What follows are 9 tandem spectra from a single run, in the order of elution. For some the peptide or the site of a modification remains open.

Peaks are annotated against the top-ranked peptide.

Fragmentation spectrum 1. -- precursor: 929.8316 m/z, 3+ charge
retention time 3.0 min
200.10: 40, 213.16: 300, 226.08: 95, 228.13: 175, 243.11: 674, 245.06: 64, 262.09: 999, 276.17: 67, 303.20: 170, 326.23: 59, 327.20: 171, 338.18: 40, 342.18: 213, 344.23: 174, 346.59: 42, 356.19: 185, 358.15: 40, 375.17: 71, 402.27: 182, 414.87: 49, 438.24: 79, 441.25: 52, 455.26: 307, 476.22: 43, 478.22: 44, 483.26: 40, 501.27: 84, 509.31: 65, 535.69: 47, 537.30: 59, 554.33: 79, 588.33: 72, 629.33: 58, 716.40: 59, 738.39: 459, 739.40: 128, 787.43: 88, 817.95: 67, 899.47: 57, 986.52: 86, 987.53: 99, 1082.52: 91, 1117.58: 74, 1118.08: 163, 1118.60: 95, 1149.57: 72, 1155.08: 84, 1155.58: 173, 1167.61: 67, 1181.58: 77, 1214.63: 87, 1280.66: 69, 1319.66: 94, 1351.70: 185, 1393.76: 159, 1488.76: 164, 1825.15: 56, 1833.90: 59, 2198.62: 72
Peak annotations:
- b2, 213.16
- y3, 303.20
- b3, 327.20
- internal NQV, 342.18
- internal LNQ, 356.19
- y4, 402.27
- b4-NH3, 438.24
- b4, 455.26
- b5-NH3, 537.30
- b5, 554.33
- y6, 588.33
- y7, 716.40
- y8, 787.43
- y10, 986.52
- y10 isotope, 987.53
- y21++, 1117.58
- y21++ isotope, 1118.08
- y21++ 2nd isotope, 1118.60
- y12, 1214.63
- y13, 1351.70
- y14, 1488.76
Best hit: VLNQVGLETFVVHHEVAQAQGEVGVK - 0.99
Molecular formula: C124H199N35O38; Calculated mass: 2786.4715 Da; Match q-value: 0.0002; Observed mass: 2786.473 Da; Order taken from the database: V1-L2, G6-V12, E15-V16, A17-Q18, G21-E22, G24-K26

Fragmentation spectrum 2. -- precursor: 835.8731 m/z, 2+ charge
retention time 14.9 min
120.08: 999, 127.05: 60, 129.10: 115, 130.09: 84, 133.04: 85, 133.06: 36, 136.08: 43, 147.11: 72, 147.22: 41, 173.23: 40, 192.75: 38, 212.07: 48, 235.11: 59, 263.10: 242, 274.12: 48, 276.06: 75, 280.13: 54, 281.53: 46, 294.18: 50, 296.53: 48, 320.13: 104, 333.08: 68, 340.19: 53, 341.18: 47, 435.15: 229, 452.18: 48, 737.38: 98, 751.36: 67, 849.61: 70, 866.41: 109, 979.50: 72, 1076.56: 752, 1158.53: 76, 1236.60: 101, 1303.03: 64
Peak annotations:
- Imm-F, 120.08
- y1-H2O, 129.10
- y1-NH3, 130.09
- Imm-C(cam), 133.04
- y1, 147.11
- internal DF-CO, 235.11
- internal DF, 263.10
- internal DC[+57.0215], 276.06
- y2, 294.18
- b3, 320.13
- internal PLE, 340.19
- b4, 435.15
- y6, 737.38
- y7, 866.41
- y8, 979.50
- y9, 1076.56
- y10, 1236.60
Best hit: GDFDC[+57.0215]PLEENSLFK - 0.99
Molecular formula: C73H107N17O26S; Calculated mass: 1669.7294 Da; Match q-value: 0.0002; Observed mass: 1669.732 Da; Order taken from the database: G1-F3, E9-L12

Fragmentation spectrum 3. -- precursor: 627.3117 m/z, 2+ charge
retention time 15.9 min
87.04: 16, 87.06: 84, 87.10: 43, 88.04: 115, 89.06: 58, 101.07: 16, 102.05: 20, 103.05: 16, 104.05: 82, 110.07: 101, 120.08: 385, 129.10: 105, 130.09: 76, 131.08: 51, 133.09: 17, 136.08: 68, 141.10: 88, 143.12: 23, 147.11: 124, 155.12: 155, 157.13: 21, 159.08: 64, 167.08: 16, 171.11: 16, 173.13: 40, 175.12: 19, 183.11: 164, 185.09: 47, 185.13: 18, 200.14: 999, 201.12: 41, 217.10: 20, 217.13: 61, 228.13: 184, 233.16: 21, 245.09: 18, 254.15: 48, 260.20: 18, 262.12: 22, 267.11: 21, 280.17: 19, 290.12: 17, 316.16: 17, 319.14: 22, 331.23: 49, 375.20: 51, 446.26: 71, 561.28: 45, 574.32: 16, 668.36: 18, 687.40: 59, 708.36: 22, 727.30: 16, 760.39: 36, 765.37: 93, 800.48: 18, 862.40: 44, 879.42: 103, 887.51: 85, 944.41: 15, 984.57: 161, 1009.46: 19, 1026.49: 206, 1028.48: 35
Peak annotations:
- a1, 87.06
- Imm-D, 88.04
- Imm-F, 120.08
- y1-H2O, 129.10
- y1-NH3, 130.09
- y1, 147.11
- internal AL-CO, 157.13
- internal AL, 185.13
- a2, 200.14
- b2, 228.13
- y2, 260.20
- internal FN, 262.12
- internal FNG, 319.14
- y3, 331.23
- b3, 375.20
- y4, 446.26
- y5, 561.28
- y6, 708.36
- y7, 765.37
- y8-NH3, 862.40
- y8, 879.42
- y9-NH3, 1009.46
- y9, 1026.49
Best hit: NIFNGFDDALK - 0.99
Molecular formula: C57H84N14O18; Calculated mass: 1252.6088 Da; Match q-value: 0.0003; Observed mass: 1252.609 Da; Order taken from the database: N1-I2

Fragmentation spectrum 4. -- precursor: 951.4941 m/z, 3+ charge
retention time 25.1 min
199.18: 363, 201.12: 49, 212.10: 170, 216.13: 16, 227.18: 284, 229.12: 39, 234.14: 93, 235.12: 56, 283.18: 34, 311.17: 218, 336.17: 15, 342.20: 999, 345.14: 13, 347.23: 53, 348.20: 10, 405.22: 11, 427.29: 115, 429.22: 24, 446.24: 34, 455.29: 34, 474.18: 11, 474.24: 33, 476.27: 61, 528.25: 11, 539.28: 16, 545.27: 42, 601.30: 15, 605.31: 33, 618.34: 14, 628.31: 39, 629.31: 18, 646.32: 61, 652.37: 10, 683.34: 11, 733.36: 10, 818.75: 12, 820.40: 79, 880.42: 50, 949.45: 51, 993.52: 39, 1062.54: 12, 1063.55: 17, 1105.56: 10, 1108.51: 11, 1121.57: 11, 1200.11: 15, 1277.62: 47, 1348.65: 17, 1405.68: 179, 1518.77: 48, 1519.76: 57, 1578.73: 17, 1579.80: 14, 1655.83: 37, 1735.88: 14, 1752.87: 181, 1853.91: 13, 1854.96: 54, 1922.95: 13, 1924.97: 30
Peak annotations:
- a2, 199.18
- internal IS, 201.12
- internal PN, 212.10
- y2-H2O, 216.13
- b2, 227.18
- internal LD, 229.12
- y2, 234.14
- internal PH, 235.12
- internal PNV, 311.17
- internal TPH, 336.17
- b3, 342.20
- internal ESQ, 345.14
- y3, 347.23
- internal PHI, 348.20
- internal PHIG, 405.22
- a4, 427.29
- b4, 455.29
- internal ESQE, 474.18
- internal PNVY, 474.24
- y4, 476.27
- internal PNVYA, 545.27
- y5, 605.31
- internal PNVYAT, 646.32
- y7, 820.40
- y8, 949.45
- y9, 1062.54
- y11, 1277.62
- y12, 1348.65
- y13, 1405.68
- y14, 1518.77
- y14 isotope, 1519.76
- y15, 1655.83
- y16, 1752.87
- y17, 1853.91
- y18, 1924.97
Best hit: LLDLPNVYATPHIGANTLESQEEISK - 0.99
Molecular formula: C126H202N32O43; Calculated mass: 2851.4604 Da; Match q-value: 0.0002; Observed mass: 2851.460 Da; Order taken from the database: P5-Y8, N16-T17, S20-Q21, S25-K26

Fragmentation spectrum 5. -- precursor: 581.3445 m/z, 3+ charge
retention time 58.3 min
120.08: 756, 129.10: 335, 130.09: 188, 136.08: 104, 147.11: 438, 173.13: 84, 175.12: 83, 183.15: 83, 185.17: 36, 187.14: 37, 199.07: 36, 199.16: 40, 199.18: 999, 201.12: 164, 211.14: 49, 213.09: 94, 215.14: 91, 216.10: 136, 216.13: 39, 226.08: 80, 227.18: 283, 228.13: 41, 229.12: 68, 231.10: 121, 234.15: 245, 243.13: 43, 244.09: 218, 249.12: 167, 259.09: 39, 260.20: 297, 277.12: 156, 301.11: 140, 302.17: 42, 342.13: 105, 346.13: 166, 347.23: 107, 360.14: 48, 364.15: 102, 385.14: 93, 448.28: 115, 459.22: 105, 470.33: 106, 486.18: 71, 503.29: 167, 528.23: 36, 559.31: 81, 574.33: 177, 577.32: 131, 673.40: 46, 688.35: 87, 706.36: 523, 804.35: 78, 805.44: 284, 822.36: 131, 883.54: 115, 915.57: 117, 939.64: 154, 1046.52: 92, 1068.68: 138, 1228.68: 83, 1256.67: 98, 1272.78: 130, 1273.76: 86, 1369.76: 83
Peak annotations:
- Imm-F, 120.08
- y1-H2O, 129.10
- y1-NH3, 130.09
- y1, 147.11
- y3++, 187.14
- a2, 199.18
- b2, 227.18
- y2, 260.20
- internal NEG, 301.11
- internal FES, 364.15
- y4, 470.33
- y8, 939.64
- y9, 1068.68
- y11, 1272.78
- y11 isotope, 1273.76
- b12, 1369.76
Best hit: LLNEGFESLRLPIIK - 0.50; LLNEGFESLRLPILK - 0.50
Observed mass: 1741.012 Da

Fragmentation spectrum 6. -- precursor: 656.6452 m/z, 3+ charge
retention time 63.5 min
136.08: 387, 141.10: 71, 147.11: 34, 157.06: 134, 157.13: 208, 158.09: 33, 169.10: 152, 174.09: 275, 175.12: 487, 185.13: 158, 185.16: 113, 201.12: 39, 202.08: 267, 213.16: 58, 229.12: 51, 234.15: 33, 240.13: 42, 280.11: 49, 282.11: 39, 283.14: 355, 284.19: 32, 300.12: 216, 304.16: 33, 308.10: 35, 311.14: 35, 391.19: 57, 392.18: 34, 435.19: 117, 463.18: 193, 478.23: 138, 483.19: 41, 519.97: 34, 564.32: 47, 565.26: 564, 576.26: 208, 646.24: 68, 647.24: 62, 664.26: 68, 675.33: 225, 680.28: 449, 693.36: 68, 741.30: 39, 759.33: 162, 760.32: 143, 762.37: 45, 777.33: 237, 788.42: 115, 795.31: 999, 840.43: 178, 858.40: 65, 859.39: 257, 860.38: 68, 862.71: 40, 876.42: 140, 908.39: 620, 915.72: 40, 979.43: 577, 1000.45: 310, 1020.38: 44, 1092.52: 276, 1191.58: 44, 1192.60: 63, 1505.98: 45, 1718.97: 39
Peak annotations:
- Imm-Y, 136.08
- internal LA-CO, 157.13
- y1-NH3, 158.09
- a2, 174.09
- y1, 175.12
- internal LA, 185.13
- internal IV-CO, 185.16
- internal ID-CO, 201.12
- b2, 202.08
- internal IV, 213.16
- internal ID, 229.12
- b3-NH3, 282.11
- internal VLA, 284.19
- internal PSD, 300.12
- y3, 391.19
- internal DYI, 392.18
- internal PSDY, 463.18
- y4, 478.23
- b5-H2O, 483.19
- y5, 565.26
- internal PSDYI, 576.26
- b6-H2O, 646.24
- b6-NH3, 647.24
- b6, 664.26
- internal PSDYIV, 675.33
- y6, 680.28
- b7-H2O, 759.33
- b7-NH3, 760.32
- y7, 795.31
- b8-H2O, 858.40
- b8-NH3, 859.39
- b8-NH3 isotope, 860.38
- b8, 876.42
- y8, 908.39
- y9, 979.43
- y10, 1092.52
- y11, 1191.58
- y11 isotope, 1192.60
Best hit: NSPSDYIVLAIDDSSTDR - 0.99
Molecular formula: C82H130N22O34; Calculated mass: 1966.9120 Da; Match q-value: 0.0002; Observed mass: 1966.914 Da; Order taken from the database: N1-S2, P3-Y6, T16-D17

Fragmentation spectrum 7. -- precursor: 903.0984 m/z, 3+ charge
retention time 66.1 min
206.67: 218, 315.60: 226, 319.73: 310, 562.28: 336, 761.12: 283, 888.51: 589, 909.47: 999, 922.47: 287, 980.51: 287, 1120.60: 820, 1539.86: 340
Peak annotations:
- y5, 562.28
- y8, 909.47
- y9, 980.51
Best hit: FAQFHGSFLTDSGGFQAFSLSDNVK - 0.60; none of these - 0.40
Observed mass: 2706.273 Da

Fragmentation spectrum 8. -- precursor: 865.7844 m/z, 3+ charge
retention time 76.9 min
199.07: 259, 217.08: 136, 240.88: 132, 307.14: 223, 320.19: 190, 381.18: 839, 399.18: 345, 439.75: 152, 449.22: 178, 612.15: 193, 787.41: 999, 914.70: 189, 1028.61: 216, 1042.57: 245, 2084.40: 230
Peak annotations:
- b2-H2O, 199.07
- b2, 217.08
- y2, 307.14
- b4-H2O, 399.18
- y4, 449.22
- y7, 787.41
Best hit: ESLSVLYEEQLEFLKPQIAAC[+57.0215]K - 0.60; none of these - 0.40
Observed mass: 2594.331 Da

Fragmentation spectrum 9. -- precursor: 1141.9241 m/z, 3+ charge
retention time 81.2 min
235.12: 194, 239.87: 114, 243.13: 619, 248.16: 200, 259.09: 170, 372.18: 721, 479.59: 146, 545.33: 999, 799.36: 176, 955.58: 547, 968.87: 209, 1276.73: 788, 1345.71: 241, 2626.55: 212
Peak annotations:
- internal PH, 235.12
- b2, 243.13
- y2, 248.16
- internal EE, 259.09
- b3, 372.18
- y5, 545.33
- y9, 955.58
- y12, 1276.73
Best hit: IEEVGAANFFGITHDNAFITPHSPSILPSITK - 0.60; none of these - 0.40
Observed mass: 3422.750 Da

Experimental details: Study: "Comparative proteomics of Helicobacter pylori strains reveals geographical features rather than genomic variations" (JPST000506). The sample: organism: Helicobacter pylori. The sample was digested using trypsin.